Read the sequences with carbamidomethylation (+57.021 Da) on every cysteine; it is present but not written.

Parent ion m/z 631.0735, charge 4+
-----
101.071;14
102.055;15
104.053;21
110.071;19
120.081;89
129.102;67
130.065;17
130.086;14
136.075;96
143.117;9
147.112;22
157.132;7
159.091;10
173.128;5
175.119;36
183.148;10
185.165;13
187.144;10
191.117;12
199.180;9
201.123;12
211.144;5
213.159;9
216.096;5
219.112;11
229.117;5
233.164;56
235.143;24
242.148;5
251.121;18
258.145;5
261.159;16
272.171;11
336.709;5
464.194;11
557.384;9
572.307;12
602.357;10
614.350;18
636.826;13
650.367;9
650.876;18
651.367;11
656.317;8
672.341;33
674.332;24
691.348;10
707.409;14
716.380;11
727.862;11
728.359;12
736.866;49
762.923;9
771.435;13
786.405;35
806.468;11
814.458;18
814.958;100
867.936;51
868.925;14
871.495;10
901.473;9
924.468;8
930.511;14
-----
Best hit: QMGFPLIYVEAEQVEDDRLLR
Reliability: confident, 99%
Bonds covered: 11 of 20
Organism: Homo sapiens
Measured neutral mass: 2520.265 Da
Peaks accounted for:
mz,ion
101.071,a1
102.055,imm. E
104.053,imm. M
120.081,imm. F
136.075,imm. Y
175.119,y1
183.148,internal-PL-CO
201.123,internal-VE-CO
211.144,internal-PL
229.117,internal-VE
336.709,y5 2+
464.194,b4
557.384,y4
572.307,y9 2+
636.826,y10 2+
656.317,b6-H2O
672.341,y11 2+
674.332,b6
727.862,y12-H2O 2+
728.359,y12-NH3 2+
736.866,y12 2+
786.405,y13 2+
867.936,y14 2+
924.468,y15 2+

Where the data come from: The sample material stems from Homo sapiens. The protein sample was treated with trypsin for digestion. Acquired with HCD fragmentation.